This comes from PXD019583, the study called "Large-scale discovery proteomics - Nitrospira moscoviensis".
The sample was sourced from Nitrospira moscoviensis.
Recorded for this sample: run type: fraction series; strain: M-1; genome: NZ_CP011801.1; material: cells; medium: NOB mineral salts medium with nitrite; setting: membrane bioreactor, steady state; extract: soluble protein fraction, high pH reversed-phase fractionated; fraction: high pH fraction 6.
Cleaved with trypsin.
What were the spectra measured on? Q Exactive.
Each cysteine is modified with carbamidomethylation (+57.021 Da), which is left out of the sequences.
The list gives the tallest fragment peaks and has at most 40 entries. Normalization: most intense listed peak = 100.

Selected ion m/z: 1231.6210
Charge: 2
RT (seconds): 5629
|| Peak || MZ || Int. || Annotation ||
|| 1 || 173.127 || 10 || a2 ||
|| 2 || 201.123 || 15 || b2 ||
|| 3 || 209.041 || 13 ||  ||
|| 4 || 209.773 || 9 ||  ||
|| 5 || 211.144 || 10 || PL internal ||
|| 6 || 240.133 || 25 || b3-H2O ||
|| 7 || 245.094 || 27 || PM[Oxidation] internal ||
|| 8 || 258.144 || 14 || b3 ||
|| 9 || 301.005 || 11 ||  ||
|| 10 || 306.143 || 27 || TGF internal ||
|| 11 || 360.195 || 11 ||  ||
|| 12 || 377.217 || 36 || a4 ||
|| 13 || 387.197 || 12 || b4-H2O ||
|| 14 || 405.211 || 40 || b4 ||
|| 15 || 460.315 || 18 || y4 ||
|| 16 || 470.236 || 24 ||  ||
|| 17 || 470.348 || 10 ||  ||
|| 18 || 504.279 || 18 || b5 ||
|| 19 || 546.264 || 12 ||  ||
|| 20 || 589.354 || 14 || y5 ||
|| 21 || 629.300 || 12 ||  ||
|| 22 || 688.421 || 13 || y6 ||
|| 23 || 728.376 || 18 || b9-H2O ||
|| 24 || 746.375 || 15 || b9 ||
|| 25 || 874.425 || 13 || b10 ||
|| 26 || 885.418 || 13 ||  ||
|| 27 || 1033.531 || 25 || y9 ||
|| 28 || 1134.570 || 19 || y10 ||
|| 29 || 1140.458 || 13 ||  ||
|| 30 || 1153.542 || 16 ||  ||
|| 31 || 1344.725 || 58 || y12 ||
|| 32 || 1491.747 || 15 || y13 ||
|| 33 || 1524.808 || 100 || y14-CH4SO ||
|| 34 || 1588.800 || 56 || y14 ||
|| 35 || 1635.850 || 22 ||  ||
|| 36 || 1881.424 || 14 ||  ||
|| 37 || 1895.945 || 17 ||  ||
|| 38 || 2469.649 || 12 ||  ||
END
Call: VTGFVGGGAQPM[Oxidation]PLTSEEVESLLK, 0.99
Formula: C108H176N26O37S
Theoretical neutral mass: 2461.2410 Da
Mass error: -5.5 ppm
Backbone bonds with an ion: 13 of 23
Protein: Transcription termination/antitermination protein NusG (nusG, A0A0K2G9J3)
Location: 87-110
Taxon: Nitrospira moscoviensis
Observed mass: 2461.227 Da